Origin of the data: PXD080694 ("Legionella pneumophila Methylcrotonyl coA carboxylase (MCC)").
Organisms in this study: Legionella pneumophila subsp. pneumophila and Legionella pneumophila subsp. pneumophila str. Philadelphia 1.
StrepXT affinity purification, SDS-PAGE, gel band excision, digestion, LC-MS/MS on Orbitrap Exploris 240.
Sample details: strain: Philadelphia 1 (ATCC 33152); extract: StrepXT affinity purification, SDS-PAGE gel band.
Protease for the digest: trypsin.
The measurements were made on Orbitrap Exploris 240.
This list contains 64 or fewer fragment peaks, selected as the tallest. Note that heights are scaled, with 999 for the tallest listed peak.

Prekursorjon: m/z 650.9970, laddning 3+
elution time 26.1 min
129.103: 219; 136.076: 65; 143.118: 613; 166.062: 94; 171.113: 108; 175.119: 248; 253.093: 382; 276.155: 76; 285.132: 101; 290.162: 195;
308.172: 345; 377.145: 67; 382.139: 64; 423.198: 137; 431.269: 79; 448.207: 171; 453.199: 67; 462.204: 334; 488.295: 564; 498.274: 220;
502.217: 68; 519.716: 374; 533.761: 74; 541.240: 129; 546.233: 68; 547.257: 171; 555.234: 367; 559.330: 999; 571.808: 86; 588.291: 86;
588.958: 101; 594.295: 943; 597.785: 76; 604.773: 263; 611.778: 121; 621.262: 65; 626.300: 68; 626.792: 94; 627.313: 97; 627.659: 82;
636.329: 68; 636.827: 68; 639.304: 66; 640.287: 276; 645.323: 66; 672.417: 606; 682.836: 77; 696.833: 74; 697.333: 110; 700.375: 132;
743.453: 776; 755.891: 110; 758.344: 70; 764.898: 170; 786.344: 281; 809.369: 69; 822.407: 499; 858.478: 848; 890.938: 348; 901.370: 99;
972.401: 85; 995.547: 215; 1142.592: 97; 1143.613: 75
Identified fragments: {"y1": 175.119, "y3": 431.269, "y4": 488.295, "y5": 559.330, "y6": 672.417, "y7": 743.453, "y8": 858.478, "y9": 995.547, "y9(2+)": 498.274, "y10": 1142.592, "y10(2+)": 571.808, "y11(2+)": 636.329, "y12(2+)": 700.375, "y13(2+)": 764.898, "y14(2+)": 822.407, "y15(2+)": 890.938, "y15(3+)": 594.295, "b2": 171.113, "b3": 308.172, "b4": 423.198, "b7": 809.369, "b9(2+)": 547.257, "b10(2+)": 604.773, "b11(2+)": 640.287, "b12(2+)": 696.833, "y11-18(2+)": 627.313, "y13-18(2+)": 755.891, "b3-18": 290.162, "a2": 143.118, "parent-17(3+)": 645.323, "int(HD)": 253.093, "int(FH)": 285.132, "int(HDE)": 382.139, "int(DEKE)": 502.217, "y11(2+)+i": 636.827, "b12(2+)+i": 697.333}
Peptide candidates:
1. AVHDEKEFHDALAGAK[Carbamidomethyl]R	likely, 70%